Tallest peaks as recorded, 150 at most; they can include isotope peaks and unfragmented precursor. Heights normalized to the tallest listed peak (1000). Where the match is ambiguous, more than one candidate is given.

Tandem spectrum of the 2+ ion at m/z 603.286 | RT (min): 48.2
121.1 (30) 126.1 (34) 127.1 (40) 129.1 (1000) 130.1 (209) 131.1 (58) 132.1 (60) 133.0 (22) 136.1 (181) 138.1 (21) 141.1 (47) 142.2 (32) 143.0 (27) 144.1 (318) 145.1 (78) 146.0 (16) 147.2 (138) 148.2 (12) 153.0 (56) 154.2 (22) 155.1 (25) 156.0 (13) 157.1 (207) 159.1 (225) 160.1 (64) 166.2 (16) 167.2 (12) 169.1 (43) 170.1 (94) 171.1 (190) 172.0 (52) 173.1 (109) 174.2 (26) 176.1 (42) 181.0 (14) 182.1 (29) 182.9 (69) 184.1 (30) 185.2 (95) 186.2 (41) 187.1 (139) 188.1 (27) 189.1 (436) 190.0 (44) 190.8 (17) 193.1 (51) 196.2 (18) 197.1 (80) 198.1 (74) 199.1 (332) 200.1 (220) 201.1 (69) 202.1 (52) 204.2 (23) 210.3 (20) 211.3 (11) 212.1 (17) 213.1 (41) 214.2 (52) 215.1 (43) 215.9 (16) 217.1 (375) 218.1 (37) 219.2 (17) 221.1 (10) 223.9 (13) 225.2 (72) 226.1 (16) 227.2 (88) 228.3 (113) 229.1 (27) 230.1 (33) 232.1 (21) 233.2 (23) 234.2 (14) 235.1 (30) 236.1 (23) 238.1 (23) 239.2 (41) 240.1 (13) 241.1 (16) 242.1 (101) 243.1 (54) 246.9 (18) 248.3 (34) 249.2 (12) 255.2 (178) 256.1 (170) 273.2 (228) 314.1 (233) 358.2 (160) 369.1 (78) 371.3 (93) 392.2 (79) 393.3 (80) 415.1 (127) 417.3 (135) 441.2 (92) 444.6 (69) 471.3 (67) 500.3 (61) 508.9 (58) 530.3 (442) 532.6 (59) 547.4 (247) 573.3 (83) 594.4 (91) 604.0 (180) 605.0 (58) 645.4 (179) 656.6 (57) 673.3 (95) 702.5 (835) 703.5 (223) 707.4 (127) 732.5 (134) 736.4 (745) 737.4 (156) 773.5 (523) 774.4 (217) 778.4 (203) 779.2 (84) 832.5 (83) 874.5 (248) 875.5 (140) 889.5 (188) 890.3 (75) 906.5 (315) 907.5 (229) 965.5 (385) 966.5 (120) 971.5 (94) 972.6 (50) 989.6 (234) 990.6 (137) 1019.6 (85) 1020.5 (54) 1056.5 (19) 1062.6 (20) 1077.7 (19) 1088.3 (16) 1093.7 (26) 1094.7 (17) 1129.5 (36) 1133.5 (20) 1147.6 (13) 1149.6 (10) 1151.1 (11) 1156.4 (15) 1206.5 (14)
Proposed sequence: DTDTAGDLLER (confidence 0.99)
Mods: none | Intensity explained: 32% | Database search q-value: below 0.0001 | Protein: Methionyl-tRNA formyltransferase (fmt, A0QWU2) | Organism: Mycolicibacterium smegmatis | Measured neutral mass: 1204.557 Da | Stretches of unproven order: D1-T2, L9-R11
Assignments: 157.1: y(1)-H2O+ | 189.1: a(2)+ | 199.1: b(2)-H2O+ | 217.1: b(2)+ | 314.1: b(3)-H2O+ | 415.1: b(4)-H2O+ | 417.3: y(3)+ | 530.3: y(4)+ | 594.4: precursor-H2O++ | 645.4: y(5)+ | 702.5: y(6)+ | 703.5: y(6)+ isotope | 773.5: y(7)+ | 774.4: y(7)+ isotope | 874.5: y(8)+ | 875.5: y(8)+ isotope | 971.5: y(9)-H2O+ | 989.6: y(9)+ | 990.6: y(9)+ isotope

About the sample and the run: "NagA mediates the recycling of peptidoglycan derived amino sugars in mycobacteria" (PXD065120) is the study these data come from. Biological source: Mycolicibacterium smegmatis. Sample details: material: whole cells; medium: Middlebrook 7H9; time: mid-exponential phase (OD600 0.8); genotype: nagA deletion mutant. Proteolysis: trypsin. Instrument for these spectra: Orbitrap Fusion. Low-resolution MS/MS; allow 0.5 m/z on fragment masses.